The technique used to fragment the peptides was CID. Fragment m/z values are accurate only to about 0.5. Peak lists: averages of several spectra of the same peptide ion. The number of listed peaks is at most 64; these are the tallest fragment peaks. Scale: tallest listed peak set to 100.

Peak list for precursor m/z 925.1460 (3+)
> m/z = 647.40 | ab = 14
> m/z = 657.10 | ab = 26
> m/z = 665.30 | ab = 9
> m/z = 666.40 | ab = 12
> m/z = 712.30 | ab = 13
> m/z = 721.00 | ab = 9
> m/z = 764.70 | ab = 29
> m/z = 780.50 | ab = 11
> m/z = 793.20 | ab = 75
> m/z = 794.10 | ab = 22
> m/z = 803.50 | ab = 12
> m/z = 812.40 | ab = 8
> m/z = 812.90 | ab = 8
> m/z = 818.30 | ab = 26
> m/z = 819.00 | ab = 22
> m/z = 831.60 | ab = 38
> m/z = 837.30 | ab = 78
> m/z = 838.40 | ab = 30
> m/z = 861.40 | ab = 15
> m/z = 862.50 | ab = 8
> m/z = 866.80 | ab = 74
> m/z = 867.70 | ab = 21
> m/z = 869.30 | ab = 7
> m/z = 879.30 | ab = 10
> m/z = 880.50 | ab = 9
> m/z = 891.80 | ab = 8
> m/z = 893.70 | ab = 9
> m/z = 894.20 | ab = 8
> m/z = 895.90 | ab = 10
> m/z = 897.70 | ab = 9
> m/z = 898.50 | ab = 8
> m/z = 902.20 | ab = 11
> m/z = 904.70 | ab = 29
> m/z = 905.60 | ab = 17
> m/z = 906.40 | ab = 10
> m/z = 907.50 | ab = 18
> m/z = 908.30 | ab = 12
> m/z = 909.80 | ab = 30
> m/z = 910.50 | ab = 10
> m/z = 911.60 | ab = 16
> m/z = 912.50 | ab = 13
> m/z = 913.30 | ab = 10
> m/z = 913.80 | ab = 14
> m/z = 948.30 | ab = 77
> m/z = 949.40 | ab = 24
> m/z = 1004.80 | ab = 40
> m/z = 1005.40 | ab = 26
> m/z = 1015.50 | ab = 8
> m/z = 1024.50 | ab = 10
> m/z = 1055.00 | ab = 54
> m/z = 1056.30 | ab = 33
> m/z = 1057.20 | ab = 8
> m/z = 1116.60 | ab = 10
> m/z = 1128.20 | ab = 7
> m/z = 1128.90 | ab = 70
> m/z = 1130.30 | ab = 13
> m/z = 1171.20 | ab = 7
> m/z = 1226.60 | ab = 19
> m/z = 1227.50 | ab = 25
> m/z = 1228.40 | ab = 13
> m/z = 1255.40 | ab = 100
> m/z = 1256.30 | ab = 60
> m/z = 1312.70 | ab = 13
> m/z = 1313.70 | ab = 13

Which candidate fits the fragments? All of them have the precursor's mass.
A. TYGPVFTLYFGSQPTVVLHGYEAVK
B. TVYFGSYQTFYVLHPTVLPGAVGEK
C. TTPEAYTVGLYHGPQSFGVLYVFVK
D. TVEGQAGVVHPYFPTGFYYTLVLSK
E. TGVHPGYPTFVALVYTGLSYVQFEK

TYGPVFTLYFGSQPTVVLHGYEAVK, candidate A.

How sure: confident, 99%
Fragment matches: 647.40 -> b_6-H2O; 657.10 -> y_12++; 665.30 -> b_6; 666.40 -> y_6; 721.00 -> y_13++; 764.70 -> y_14++; 793.20 -> y_15++; 803.50 -> y_7; 837.30 -> y_23+++; 861.40 -> b_8-H2O; 862.50 -> b_8-H2O 13C; 866.80 -> y_16++; 891.80 -> y_24+++; 948.30 -> y_17++; 1004.80 -> y_18++; 1015.50 -> y_9; 1024.50 -> b_9-H2O; 1055.00 -> y_19++ or b_19++; 1128.90 -> y_20++; 1226.60 -> y_22++; 1255.40 -> y_23++; 1312.70 -> y_12; 1313.70 -> y_12 13C